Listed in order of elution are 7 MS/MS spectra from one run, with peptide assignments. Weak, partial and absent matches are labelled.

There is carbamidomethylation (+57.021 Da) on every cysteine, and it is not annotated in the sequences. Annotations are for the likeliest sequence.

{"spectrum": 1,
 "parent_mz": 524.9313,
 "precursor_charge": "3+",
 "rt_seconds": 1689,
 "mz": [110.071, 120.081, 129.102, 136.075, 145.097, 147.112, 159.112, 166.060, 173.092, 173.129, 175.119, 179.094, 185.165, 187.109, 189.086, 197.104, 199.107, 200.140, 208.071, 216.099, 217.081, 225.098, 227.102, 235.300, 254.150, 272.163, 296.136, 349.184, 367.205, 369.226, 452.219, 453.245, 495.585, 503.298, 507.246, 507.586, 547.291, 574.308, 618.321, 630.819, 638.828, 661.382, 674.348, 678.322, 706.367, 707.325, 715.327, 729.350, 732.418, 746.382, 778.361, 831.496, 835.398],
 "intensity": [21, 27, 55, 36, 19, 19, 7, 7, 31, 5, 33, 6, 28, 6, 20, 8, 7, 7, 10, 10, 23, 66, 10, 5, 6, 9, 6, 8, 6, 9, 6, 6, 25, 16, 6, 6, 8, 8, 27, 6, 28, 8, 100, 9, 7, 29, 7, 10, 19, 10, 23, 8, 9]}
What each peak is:
m/z 110.071: immonium H
m/z 175.119: y1
m/z 197.104: a2
m/z 225.098: b2
m/z 296.136: b3
m/z 349.184: y3
m/z 367.205: y6²⁺
m/z 453.245: y8²⁺
m/z 495.585: y13³⁺
m/z 574.308: y10²⁺
m/z 638.828: y11²⁺
m/z 674.348: y12²⁺
Likeliest peptide: SHAELETALRDSSR at M+1
How sure: very strong
Next best: none
Molecular formula: C63H106N22O25; Protein match: Glypican-1 (GPC1, P35052); Residues: 81-94; Taxon: Homo sapiens

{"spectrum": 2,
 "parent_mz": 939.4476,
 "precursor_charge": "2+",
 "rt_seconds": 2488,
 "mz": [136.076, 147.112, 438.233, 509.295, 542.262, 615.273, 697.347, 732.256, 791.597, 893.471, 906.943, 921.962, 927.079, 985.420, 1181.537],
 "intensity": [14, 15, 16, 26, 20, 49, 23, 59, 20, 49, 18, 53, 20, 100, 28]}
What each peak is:
m/z 136.076: immonium Y
m/z 147.112: y1
m/z 438.233: y3
m/z 697.347: y6
m/z 893.471: y8
m/z 985.420: b8
m/z 1181.537: b10
Likeliest peptide: (+27.99)-LREDENAEPVGTTYQK
How sure: very weak
Next best: none

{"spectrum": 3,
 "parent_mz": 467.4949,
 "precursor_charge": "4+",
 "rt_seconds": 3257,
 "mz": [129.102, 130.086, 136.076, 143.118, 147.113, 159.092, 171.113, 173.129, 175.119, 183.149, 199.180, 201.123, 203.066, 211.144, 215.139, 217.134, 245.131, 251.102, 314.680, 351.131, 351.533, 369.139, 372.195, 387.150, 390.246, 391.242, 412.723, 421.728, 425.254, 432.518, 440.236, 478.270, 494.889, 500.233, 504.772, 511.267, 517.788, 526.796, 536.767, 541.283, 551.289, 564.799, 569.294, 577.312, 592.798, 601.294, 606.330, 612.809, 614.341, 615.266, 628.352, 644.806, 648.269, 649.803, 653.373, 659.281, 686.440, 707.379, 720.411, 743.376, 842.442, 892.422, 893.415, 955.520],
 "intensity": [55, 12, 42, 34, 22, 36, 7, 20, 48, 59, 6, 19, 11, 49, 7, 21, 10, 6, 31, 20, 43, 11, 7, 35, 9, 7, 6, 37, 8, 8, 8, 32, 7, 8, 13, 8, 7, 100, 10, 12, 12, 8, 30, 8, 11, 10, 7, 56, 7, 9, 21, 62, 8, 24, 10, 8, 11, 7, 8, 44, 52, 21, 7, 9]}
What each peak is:
m/z 175.119: y1
m/z 314.680: y5²⁺
m/z 351.533: y9³⁺
m/z 369.139: b3-H2O
m/z 372.195: y6²⁺
m/z 387.150: b3
m/z 390.246: y3
m/z 412.723: y7-H2O²⁺
m/z 421.728: y7²⁺
m/z 478.270: y8²⁺
m/z 500.233: b4
m/z 517.788: y9-H2O²⁺
m/z 526.796: y9²⁺
m/z 615.266: b5
m/z 628.352: y5
m/z 743.376: y6
m/z 842.442: y7
Likeliest peptide: (+42.01)-ETNLDSLPLVDTHSKR
How sure: strong
Next best: none
Molecular formula: C79H131N23O29; Protein match: Vimentin (VIM, P08670); Residues: 425-440; Taxon: Homo sapiens

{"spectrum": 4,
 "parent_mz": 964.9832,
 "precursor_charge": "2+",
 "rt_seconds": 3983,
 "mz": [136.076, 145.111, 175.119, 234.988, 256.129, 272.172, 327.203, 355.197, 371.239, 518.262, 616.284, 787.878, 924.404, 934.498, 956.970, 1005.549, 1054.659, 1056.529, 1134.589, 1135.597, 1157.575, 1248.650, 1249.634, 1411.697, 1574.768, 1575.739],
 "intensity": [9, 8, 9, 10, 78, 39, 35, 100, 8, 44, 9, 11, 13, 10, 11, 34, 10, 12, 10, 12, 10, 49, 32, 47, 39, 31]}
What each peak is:
m/z 136.076: immonium Y
m/z 175.119: y1
m/z 256.129: b2
m/z 272.172: y2
m/z 327.203: a3
m/z 355.197: b3
m/z 371.239: y3
m/z 518.262: b4
m/z 787.878: y13²⁺
m/z 924.404: b7
m/z 934.498: y8
m/z 1005.549: y9
m/z 1134.589: y10
m/z 1135.597: y10 isotope
m/z 1248.650: y11
m/z 1411.697: y12
m/z 1574.768: y13
Likeliest peptide: (+27.99)-INVYYNEATGNKYVPR
How sure: strong
Next best: none
Molecular formula: C87H129N23O27; Protein match: Tubulin beta-2B chain (TUBB2B, Q9BVA1); Residues: 47-62; Taxon: Homo sapiens

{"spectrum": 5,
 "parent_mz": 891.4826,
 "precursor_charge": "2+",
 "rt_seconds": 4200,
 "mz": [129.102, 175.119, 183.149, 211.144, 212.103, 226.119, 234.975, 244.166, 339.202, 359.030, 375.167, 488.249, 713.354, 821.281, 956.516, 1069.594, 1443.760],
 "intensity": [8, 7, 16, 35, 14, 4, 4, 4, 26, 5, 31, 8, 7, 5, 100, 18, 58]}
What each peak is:
m/z 175.119: y1
m/z 183.149: a2
m/z 211.144: b2
m/z 212.103: PN internal
m/z 226.119: QP internal
m/z 339.202: b3
m/z 375.167: PNY internal
m/z 488.249: PNYI internal
m/z 713.354: b6
m/z 956.516: y8
m/z 1069.594: y9
m/z 1443.760: y12
Likeliest peptide: (+26.02)-IAQPNYIPTQQDVLR
How sure: weak
Next best: none

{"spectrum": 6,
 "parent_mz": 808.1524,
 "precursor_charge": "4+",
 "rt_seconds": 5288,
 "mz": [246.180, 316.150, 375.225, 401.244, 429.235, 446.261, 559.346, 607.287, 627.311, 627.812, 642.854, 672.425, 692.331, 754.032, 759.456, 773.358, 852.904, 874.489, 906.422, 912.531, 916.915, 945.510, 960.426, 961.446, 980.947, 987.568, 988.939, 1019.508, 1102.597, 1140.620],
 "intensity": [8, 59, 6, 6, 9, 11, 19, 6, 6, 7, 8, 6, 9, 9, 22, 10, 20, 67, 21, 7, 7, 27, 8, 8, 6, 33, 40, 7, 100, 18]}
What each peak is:
m/z 246.180: y2
m/z 316.150: LDS internal
m/z 375.225: y3
m/z 429.235: y4-NH3
m/z 446.261: y4
m/z 559.346: y5
m/z 627.812: b12²⁺
m/z 672.425: y6
m/z 692.331: b13-H2O²⁺
m/z 759.456: y7
m/z 874.489: y8
m/z 987.568: y9
m/z 1102.597: y10
Likeliest peptide: QTHVSDTSVVLSM(+15.99)DNNRNLDLDSIIAEVK
How sure: strong
Next best: none
Molecular formula: C134H225N39O51S; Protein match: Keratin, type II cytoskeletal 5 (KRT5, P13647); Residues: 315-343; Taxon: Homo sapiens

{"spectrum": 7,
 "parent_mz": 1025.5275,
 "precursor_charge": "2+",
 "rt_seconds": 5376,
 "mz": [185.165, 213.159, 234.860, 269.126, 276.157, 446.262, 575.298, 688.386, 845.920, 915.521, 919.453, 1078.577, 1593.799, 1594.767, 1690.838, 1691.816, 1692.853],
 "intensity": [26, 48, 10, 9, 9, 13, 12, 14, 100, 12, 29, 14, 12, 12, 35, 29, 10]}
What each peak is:
m/z 185.165: a2
m/z 213.159: b2
m/z 269.126: PGN internal
m/z 276.157: y2
m/z 446.262: y4
m/z 575.298: y5
m/z 688.386: y6
m/z 845.920: y15²⁺
m/z 915.521: y8
m/z 919.453: y16²⁺
m/z 1078.577: y9
m/z 1593.799: y14
m/z 1690.838: y15
Likeliest peptide: VLFPGNS(+27.99)TQYNILEGLEK
How sure: weak
Next best: VLFPGNST(+27.99)QYNILEGLEK [very weak]
Positional isomers that this scan does not fully resolve.

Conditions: Organisms in this study: Homo sapiens and Mus musculus. PSD fractionation (sucrose/Triton/deoxycholate) or antibody immunoprecipitation from cortex lysate; SDS-PAGE, gel slices trypsin-digested, peptides extracted, stage-tip desalting; nanoLC (EASY-nLC1200) on Q Exactive Plus Orbitrap. Sample details: material: fetal cortex; time: third trimester; extract: postsynaptic density fraction. Digestion enzyme: trypsin. Tandem mass spectra were obtained by HCD.